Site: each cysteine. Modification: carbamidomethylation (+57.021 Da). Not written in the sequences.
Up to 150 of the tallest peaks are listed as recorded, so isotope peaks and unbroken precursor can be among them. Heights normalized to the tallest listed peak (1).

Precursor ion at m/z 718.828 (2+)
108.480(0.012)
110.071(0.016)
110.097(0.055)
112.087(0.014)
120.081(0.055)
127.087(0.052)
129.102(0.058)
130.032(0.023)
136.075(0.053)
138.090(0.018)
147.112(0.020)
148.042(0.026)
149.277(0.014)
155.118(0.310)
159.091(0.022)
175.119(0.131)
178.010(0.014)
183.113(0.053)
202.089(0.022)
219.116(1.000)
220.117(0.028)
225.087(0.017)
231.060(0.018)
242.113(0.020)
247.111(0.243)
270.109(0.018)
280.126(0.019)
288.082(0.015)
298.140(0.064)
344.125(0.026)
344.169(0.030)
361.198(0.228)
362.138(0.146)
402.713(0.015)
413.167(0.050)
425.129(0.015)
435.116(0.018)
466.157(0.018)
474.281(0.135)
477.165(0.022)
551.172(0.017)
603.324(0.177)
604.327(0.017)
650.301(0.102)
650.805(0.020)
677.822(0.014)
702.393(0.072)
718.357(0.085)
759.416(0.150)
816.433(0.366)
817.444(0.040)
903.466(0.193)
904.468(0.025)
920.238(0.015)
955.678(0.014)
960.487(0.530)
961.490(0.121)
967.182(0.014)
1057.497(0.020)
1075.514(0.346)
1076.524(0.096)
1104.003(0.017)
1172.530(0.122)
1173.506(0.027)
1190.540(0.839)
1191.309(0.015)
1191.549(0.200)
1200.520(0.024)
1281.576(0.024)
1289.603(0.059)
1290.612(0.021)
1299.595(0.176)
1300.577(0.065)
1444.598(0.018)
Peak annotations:
112.087,imm. R-NH3
159.091,imm. W
175.119,y1
183.113,b2-CH4SO
219.116,a2
220.117,a2+i
231.060,int DD
247.111,b2
288.082,int DDG
298.140,b3-CH4SO
344.125,b3-H2O
344.169,y2-NH3
361.198,y2
362.138,b3
413.167,b4-CH4SO
474.281,y3
477.165,b4
603.324,y4
604.327,y4+i
702.393,y5
759.416,y6
816.433,y7
817.444,y7+i
903.466,y8
904.468,y8+i
960.487,y9
961.490,y9+i
1057.497,y10-H2O
1075.514,y10
1076.524,y10+i
1172.530,y11-H2O
1173.506,y11-NH3
1190.540,y11
1191.549,y11+i
1289.603,y12
1290.612,y12+i
Call: M[Oxidation]VDDGSGGVEIWR, secure
Calculated monoisotopic mass: 1435.6402 Da
Backbone bonds with an ion: 12 of 12
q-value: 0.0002
Neutral mass: 1435.641 Da
Stretches of unproven order: none

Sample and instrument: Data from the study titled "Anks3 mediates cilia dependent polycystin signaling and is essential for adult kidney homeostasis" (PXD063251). The sample was obtained from Mus musculus. Digestion was done with trypsin. What were the spectra measured on? Q Exactive Plus.